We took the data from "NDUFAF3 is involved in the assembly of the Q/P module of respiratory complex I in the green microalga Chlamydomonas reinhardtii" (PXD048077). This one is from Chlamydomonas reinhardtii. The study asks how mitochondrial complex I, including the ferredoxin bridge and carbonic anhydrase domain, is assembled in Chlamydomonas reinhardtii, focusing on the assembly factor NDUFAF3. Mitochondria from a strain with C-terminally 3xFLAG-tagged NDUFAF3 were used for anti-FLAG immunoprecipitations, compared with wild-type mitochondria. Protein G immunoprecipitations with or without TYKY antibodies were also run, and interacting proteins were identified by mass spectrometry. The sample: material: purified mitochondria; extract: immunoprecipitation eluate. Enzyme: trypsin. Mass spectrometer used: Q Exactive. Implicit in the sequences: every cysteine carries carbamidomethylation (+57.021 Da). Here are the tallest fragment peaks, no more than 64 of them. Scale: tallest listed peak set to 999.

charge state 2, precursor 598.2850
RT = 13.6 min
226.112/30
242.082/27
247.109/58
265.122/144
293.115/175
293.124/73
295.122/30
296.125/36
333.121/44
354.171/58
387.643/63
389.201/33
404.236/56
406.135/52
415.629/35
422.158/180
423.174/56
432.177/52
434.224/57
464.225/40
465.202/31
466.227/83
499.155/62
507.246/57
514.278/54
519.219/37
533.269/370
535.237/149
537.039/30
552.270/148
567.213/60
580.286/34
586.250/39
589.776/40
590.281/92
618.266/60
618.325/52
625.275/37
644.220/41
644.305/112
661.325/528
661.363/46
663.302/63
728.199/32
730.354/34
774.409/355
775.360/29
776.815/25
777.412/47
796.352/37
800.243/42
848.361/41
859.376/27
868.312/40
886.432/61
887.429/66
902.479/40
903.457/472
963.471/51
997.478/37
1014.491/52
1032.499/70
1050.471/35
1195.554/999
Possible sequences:
- YEELQQ(deam)TAGR [highly likely, 90%]
Modified residues: deamidation on Q6; Chemical formula: C50H78N14O20; Intensity explained: 47%; Observed mass: 1194.555 Da; Residues the ladder does not order: Q6-R10
Assigned peaks: a2 265.122, b2 293.115, b3 422.158, a4 507.246, y5 533.269, b4 535.237, precursor-NH3(2+) 589.776, y6-NH3 644.305, y6 661.325, b5 663.302, y7 774.409, y8-NH3 886.432, y8-NH3+i 887.429, y8 903.457, y9-H2O 1014.491, y9 1032.499